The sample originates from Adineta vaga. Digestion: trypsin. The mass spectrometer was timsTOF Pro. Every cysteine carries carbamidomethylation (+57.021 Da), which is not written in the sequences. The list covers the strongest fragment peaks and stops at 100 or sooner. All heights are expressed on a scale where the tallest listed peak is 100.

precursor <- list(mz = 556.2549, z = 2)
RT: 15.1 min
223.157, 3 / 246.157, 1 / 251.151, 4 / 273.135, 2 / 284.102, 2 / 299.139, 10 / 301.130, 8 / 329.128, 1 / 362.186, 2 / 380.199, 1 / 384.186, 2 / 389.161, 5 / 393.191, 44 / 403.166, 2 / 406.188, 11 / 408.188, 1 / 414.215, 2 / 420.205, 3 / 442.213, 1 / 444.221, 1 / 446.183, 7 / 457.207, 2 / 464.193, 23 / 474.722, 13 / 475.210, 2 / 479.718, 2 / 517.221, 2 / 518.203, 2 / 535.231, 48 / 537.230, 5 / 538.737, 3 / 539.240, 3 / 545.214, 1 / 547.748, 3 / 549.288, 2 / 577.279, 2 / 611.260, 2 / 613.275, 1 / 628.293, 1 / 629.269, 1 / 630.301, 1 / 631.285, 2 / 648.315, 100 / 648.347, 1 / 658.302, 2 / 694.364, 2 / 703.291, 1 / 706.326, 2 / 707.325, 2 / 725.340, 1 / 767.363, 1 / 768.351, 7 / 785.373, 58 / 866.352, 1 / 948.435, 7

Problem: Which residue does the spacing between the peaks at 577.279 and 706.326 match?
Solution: The difference is 129.047, which corresponds to glutamate (E), residue mass 129.043.

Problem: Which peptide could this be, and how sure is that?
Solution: YYHLECAR (prob. 0.99)

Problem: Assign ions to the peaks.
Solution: 223.157 [int(HL-CO)]; 246.157 [y2]; 251.151 [int(HL)]; 273.135 [int(YH-CO)]; 299.139 [a2]; 301.130 [int(YH)]; 384.186 [y6-H2O^2]; 389.161 [y3-NH3]; 393.191 [y6^2]; 403.166 [int(LEC)]; 406.188 [y3]; 414.215 [int(YHL)]; 446.183 [b3-H2O]; 464.193 [b3]; 474.722 [y7^2]; 517.221 [y4-H2O]; 518.203 [y4-NH3]; 535.231 [y4]; 577.279 [b4]; 630.301 [y5-H2O]; 631.285 [y5-NH3]; 648.315 [y5]; 706.326 [b5]; 767.363 [y6-H2O]; 768.351 [y6-NH3]; 785.373 [y6]; 866.352 [b6]; 948.435 [y7]